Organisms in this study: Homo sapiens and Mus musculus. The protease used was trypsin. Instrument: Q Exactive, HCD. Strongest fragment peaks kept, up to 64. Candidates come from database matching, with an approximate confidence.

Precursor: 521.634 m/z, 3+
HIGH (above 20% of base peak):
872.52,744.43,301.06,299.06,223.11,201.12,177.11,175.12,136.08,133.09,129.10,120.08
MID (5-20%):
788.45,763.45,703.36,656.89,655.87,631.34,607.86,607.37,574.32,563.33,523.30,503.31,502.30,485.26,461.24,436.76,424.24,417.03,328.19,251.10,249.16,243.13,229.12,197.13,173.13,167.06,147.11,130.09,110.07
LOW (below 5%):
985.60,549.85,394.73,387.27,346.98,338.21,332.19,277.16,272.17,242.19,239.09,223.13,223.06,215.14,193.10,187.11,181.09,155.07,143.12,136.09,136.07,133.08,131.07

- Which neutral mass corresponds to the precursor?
  Applying (m/z − 1.00728) × 3 yields 1561.880 Da.

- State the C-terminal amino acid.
  Arginine (R)

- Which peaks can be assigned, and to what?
  175.12 -> y(1); 387.27 -> y(3); 502.30 -> y(4); 631.34 -> y(5); 744.43 -> y(6); 872.52 -> y(7); 436.76 -> y(7)++; 985.60 -> y(8); 549.85 -> y(9)++; 607.37 -> y(10)++; 656.89 -> y(11)++; 251.10 -> b(2); 223.11 -> a(2); 328.19 -> internal-VDL; 136.08 -> Y immonium

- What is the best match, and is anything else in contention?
  SYVDLLKLEDVLR - secure

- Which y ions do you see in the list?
  y1, y3, y4, y5, y6, y7, y8, y9, y10 and y11.

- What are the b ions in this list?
  b2.